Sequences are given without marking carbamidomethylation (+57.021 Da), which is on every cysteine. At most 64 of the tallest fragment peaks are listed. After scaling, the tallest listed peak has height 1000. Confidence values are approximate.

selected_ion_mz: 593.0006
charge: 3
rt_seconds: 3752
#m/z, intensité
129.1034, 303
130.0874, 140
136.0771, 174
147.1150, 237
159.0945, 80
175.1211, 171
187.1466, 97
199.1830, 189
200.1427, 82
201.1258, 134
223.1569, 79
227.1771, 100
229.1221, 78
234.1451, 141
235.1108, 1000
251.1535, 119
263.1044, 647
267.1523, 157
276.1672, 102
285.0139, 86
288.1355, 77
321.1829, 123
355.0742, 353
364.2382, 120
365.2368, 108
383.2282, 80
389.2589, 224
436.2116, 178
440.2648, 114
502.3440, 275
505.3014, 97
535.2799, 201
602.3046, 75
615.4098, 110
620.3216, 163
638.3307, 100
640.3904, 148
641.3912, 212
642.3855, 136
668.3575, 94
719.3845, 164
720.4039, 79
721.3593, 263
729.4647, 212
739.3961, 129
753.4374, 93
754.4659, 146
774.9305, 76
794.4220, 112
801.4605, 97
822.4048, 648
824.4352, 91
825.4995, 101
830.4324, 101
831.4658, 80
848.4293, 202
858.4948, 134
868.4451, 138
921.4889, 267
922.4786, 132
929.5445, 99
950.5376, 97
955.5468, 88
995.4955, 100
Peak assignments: 175.1211: y1 +R | 276.1672: y2 +T | 502.3440: y4 +LL | 615.4098: y5 +L | 729.4647: y6 +N | 365.2368: y6(2+) | 858.4948: y7 +E | 929.5445: y8 +A | 620.3216: b6 | 719.3845: b7 +V | 848.4293: b8 +E | 638.3307: b12(2+) | 602.3046: b6-H2O
Call: HPNITGVEAENLLLTR
Estimated confidence: 0.99
Modified residues: none
Formula: C77H129N23O25
Calculated monoisotopic mass: 1775.9530 Da
Matched intensity: 18%
Protein: Tyrosine-protein phosphatase non-receptor type 11 (PTPN11, Q06124)
Residues: 8-23
Observed mass: 1775.980 Da
Termini: one end was not made by the enzyme
Order taken from the database: H1-G6

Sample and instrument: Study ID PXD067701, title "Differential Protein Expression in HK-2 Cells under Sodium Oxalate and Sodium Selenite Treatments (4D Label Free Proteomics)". organism=Homo sapiens. Conditions of this sample: strain: HK-2; material: cells. Cleaved with trypsin. Instrument and fragmentation method: Q Exactive, HCD.